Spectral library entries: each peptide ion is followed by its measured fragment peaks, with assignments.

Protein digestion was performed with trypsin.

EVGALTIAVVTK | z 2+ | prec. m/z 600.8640
BEGIN PEAKS
'84.044' '1401' imm. E-H2O
'84.081' '2110' imm. K-NH3
'86.096' '9999' imm. L/I
'87.055' '586'
'101.071' '629' int. GA-CO
'102.055' '1257' a1
'110.071' '1237'
'120.080' '1351'
'129.066' '356' int. GA
'129.102' '2077' y1-H2O
'130.086' '1166' y1-NH3
'136.076' '1285'
'138.091' '339'
'143.118' '5790' int. AV-CO
'147.076' '232'
'147.113' '2084' y1
'156.102' '598'
'171.113' '2705' int. AV
'171.149' '622'
'183.113' '3247'
'185.056' '230'
'187.144' '1167' int. LT-CO
'197.128' '378' int. LT-H2O
'201.123' '7631' a2
'211.108' '2042' b2-H2O
'215.139' '1117' int. LT
'221.092' '524'
'223.108' '586'
'229.117' '1164' b2
'230.077' '611'
'234.145' '959'
'240.135' '812'
'248.160' '1523' y2
'268.129' '1903' b3-H2O
'284.197' '467' int. IAV
'286.139' '601' b3
'286.175' '1116' int. ALT
'311.171' '2168'
'325.186' '515'
'339.166' '2451' b4-H2O
'343.196' '359' int. GALT
'347.228' '1870' y3
'357.177' '421' b4
'367.234' '234'
'385.245' '916' int. TIAV
'399.262' '233' int. ALTI
'446.296' '1153' y4
'466.301' '347'
'476.270' '233'
'480.316' '372'
'509.307' '382'
'517.334' '1493' y5
'535.284' '579'
'556.308' '446'
'608.375' '420'
'623.337' '372'
'630.418' '1310' y6
'710.375' '232'
'731.466' '2973' y7
'760.399' '224'
'844.546' '1418' y8
'883.503' '396'
'972.608' '1795' y10
'1004.460' '624'
END PEAKS
Assignment confidence: confident

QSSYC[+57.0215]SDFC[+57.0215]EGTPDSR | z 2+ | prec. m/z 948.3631
BEGIN PEAKS
'133.043' '381' imm. C(cam)
'136.076' '5331' imm. Y
'136.460' '359'
'141.073' '407'
'150.378' '348'
'171.031' '385'
'177.102' '705'
'207.669' '484'
'237.311' '517'
'262.151' '9999' y2
'279.133' '970'
'328.759' '549'
'363.096' '989' int. C[+57.0215]SD
'366.202' '1257'
'403.161' '662'
'421.171' '1062'
'427.419' '637'
'431.156' '982'
'449.167' '2174' b4-NH3
'466.194' '1120' b4
'474.229' '7358' y4
'609.197' '2361' b5-NH3
'632.302' '2656' y6
'761.353' '748' y7
'921.374' '2593' y8
'1068.449' '782' y9
'1199.651' '4973'
'1270.496' '787' y11
'1271.513' '1073'
'1507.887' '770'
END PEAKS
Assignment confidence: confident